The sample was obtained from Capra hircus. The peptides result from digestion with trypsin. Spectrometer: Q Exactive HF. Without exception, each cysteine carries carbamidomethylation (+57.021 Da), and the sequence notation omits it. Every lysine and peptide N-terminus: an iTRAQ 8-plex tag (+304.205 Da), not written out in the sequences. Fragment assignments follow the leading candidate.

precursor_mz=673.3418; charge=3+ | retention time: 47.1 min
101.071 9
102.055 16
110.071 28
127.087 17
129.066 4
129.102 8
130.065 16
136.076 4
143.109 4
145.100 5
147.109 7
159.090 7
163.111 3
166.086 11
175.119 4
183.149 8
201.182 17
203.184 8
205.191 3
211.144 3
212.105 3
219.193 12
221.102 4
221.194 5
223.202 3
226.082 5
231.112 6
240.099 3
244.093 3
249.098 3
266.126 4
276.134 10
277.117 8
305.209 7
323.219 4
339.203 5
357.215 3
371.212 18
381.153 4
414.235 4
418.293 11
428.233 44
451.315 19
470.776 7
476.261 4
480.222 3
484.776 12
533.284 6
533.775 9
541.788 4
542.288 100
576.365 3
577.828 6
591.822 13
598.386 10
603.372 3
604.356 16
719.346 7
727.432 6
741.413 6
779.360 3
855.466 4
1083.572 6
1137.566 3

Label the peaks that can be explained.
166.086 -> y1+ +F; 418.293 -> b1+ +L; 604.356 -> b3+ +GE; 741.413 -> b4+ +H; 371.212 -> b4++; 855.466 -> b5+ +N; 428.233 -> b5++; 484.776 -> b6++ +I; 1083.572 -> b7+ +D; 542.288 -> b7++; 591.822 -> b8++ +V; 276.134 -> y2-H2O+; 277.117 -> y2-NH3+; 476.261 -> b6-NH3++; 533.284 -> b7-H2O++; 533.775 -> b7-NH3++; 576.365 -> a3+; 226.082 -> internal NE-H2O; 244.093 -> internal NE; 381.153 -> internal EHN; 480.222 -> internal HNID; 101.071 -> Q immonium; 102.055 -> E immonium; 110.071 -> H immonium; 305.209 -> cleaved tag

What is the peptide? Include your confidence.
1. LGEHNIDVLEGNEQF [secure, 99%]